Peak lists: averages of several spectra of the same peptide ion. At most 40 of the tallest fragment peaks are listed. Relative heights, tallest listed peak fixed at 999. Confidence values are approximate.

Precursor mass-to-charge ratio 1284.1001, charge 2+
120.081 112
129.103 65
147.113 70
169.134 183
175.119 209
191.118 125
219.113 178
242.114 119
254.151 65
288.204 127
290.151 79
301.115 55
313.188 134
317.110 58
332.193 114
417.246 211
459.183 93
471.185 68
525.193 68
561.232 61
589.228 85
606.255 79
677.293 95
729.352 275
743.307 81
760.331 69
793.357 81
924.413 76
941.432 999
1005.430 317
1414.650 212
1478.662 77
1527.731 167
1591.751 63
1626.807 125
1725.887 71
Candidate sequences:
* AFASDNATVVIGTSLDPDM[Oxidation]NDELR (90%)
PTMs: oxidation on M19
Elemental formula: C107H171N29O42S
Monoisotopic mass: 2566.1857 Da
Organism: Escherichia coli
Annotation:
  120.081 F immonium
  175.119 y1
  191.118 a2
  219.113 b2
  288.204 y2
  290.151 b3
  301.115 int DNA
  317.110 int SDN
  417.246 y3
  589.228 b6-NH3
  606.255 b6
  677.293 b7
  729.352 y6-CH4SO
  760.331 b8-H2O
  793.357 y6
  941.432 y8-CH4SO
  1005.430 y8
  1414.650 y13-CH4SO
  1478.662 y13
  1527.731 y14-CH4SO
  1591.751 y14
  1626.807 y15-CH4SO
  1725.887 y16-CH4SO

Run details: Material from Escherichia coli was analysed. MS2 fragmentation method: HCD.